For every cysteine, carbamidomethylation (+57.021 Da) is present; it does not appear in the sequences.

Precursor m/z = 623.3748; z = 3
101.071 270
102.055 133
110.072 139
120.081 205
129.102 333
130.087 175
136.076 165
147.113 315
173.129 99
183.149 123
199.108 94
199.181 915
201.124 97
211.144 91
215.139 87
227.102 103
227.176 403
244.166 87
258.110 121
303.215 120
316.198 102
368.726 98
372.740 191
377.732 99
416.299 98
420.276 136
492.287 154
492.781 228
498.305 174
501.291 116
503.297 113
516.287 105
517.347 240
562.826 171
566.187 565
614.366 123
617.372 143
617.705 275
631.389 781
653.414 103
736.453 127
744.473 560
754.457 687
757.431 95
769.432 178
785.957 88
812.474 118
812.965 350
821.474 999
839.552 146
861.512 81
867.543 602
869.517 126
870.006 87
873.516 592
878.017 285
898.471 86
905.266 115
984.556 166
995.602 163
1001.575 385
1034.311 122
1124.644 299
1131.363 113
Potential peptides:
* LLAARGATIQELNTIRK | very strong
Molecular formula: C81H146N26O24
Explained intensity: 79%
From protein: Glycerate kinase (GLYCTK, Q8IVS8)
Position in protein: 201-217
Taxon: Homo sapiens
Measured neutral mass: 1867.103 Da
Order not fixed by the main ion series: A4-A7
Fragment assignments: y1 at 147.113 | y2 at 303.215 | y3 at 416.299 | y4 at 517.347 | y5 at 631.389 | y5²⁺ at 316.198 | y6 at 744.473 | y6²⁺ at 372.740 | y7 at 873.516 | y8 at 1001.575 | y8²⁺ at 501.291 | y14²⁺ at 785.957 | y15²⁺ at 821.474 | y16²⁺ at 878.017 | b2 at 227.176 | b7 at 653.414 | b8 at 754.457 | b8²⁺ at 377.732 | b9 at 867.543 | b10 at 995.602 | b10²⁺ at 498.305 | b11 at 1124.644 | b11²⁺ at 562.826 | b16²⁺ at 861.512 | y1-H2O at 129.102 | y1-NH3 at 130.087 | y5-NH3 at 614.366 | y8-NH3 at 984.556 | y8-H2O²⁺ at 492.287 | y8-NH3²⁺ at 492.781 | y15-H2O²⁺ at 812.474 | y15-NH3²⁺ at 812.965 | b8-H2O at 736.453 | b8-H2O²⁺ at 368.726 | a2 at 199.181 | a9 at 839.552 | prec-H2O³⁺ at 617.372 | prec-NH3³⁺ at 617.705 | int(TI) at 215.139 | int(QE) at 258.110 | Imm-Q at 101.071 | Imm-E at 102.055

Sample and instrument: The specimen is from Homo sapiens. Conditions of this sample: method: Q Exactive, LC-MS/MS. Protein digestion was performed with trypsin. Fragmentation by HCD.